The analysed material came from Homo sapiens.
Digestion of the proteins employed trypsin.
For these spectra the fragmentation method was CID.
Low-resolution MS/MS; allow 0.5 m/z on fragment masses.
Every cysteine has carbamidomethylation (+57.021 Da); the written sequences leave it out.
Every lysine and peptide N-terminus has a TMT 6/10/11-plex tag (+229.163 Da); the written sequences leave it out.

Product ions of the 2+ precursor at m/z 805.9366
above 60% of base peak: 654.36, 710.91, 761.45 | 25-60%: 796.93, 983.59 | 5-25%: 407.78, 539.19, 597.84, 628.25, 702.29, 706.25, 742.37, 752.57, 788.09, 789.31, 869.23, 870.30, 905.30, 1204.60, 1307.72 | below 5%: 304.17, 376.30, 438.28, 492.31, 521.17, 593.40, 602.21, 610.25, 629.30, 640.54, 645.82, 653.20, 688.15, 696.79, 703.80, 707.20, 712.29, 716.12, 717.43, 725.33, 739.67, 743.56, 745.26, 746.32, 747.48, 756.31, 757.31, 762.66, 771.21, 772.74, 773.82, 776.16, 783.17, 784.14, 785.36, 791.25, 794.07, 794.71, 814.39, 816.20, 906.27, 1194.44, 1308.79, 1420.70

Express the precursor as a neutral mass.
1609.859 Da, calculated as (m/z − 1.00728) × 2.

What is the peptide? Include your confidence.
DFTIYNPNLLTA
How sure: 99%

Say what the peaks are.
304.17 (y3) | 628.25 (y6) | 742.37 (y7) | 905.30 (y8) | 593.40 (b3) | 706.25 (b4) | 869.23 (b5) | 983.59 (b6) | 1194.44 (b8) | 1307.72 (b9) | 1420.70 (b10) | 796.93 (precursor-18^2) | 629.30 (y6 isotope) | 707.20 (b4 isotope) | 743.56 (y7 isotope) | 870.30 (b5 isotope) | 906.27 (y8 isotope) | 1308.79 (b9 isotope)

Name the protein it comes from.
Vang-like protein 1 (VANGL1, Q8TAA9), residues 286 to 297.

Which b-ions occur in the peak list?
b3, b4, b5, b6, b8, b9 and b10.

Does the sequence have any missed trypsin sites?
No, none.